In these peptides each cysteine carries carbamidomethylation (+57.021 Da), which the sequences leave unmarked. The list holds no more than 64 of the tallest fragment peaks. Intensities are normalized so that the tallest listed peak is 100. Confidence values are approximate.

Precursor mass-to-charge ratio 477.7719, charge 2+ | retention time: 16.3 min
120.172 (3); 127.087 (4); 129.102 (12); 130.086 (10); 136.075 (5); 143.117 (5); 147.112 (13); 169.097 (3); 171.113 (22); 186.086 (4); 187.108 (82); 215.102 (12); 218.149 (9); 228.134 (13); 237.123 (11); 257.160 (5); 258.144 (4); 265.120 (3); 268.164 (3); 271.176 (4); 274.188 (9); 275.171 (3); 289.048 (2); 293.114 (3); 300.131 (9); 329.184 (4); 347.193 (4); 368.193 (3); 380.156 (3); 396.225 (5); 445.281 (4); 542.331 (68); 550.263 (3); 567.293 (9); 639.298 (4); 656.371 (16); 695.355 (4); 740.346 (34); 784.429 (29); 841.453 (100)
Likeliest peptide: IGGANPGLQK
P(correct): 0.99
Mods: none
Chemical formula: C41H71N13O13
Monoisotopic mass: 953.5294 Da
Error: -0.2 ppm
Explained intensity: 62%
Protein's organism: Canis lupus
Observed mass: 953.529 Da
Order taken from the database: none
Matched peaks: y1-18 (129.102), y1-17 (130.086), a2 (143.117), y1 (147.112), b2 (171.113), internal AN (186.086), b3 (228.134), y2-18 (257.160), y2-17 (258.144), internal PGL (268.164), y2 (275.171), internal GGAN (300.131), internal PGLQ (396.225), y4 (445.281), y5 (542.331), b7-17 (550.263), b7 (567.293), y6 (656.371), y8 (784.429), y9 (841.453)

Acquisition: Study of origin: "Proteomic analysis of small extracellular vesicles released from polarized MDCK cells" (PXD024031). The sample is from Canis lupus familiaris. Sample conditions: strain: MDCK; material: small extracellular vesicles (100,000 g pellet) from conditioned medium; medium: culture medium without fetal bovine serum. Enzymatic digestion was performed using trypsin. Instrument | Q Exactive.